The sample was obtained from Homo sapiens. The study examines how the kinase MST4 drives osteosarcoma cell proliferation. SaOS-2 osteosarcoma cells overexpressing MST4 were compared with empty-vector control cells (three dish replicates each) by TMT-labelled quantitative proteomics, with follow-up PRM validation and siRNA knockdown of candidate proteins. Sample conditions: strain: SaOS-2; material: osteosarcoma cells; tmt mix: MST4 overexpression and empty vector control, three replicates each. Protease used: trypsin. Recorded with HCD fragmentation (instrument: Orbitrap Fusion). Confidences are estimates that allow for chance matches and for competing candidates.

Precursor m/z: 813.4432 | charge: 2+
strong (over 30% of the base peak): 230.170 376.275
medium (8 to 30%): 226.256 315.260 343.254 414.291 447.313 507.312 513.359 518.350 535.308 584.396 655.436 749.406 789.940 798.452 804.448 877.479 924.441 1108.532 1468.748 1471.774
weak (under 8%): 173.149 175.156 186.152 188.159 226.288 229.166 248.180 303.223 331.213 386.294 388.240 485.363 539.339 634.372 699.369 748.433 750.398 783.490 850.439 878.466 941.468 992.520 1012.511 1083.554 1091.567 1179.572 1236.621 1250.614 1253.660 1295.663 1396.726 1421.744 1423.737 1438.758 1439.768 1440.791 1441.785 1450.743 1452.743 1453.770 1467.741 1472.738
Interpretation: [+229.1629]-TGFVDETEAAK[+229.1629]
Probability correct: 0.99
Chemical formula: C66[13C]8H118N14[15N]2O24
Share of listed intensity explained: 44%
From protein: FIGNL1-interacting regulator of recombination and mitosis (FIRRM, Q9NSG2)
Taxon: Homo sapiens
Measured neutral mass: 1624.872 Da
Peaks accounted for: 230.170 cleaved tag; 303.223 a1; 331.213 b1; 376.275 y1; 388.240 b2; 447.313 y2; 507.312 a3; 518.350 y3; 535.308 b3; 634.372 b4; 748.433 y5; 749.406 b5; 804.448 parent-H2O++; 877.479 y6; 992.520 y7; 1091.567 y8; 1108.532 b8; 1179.572 b9; 1250.614 b10; 1295.663 y10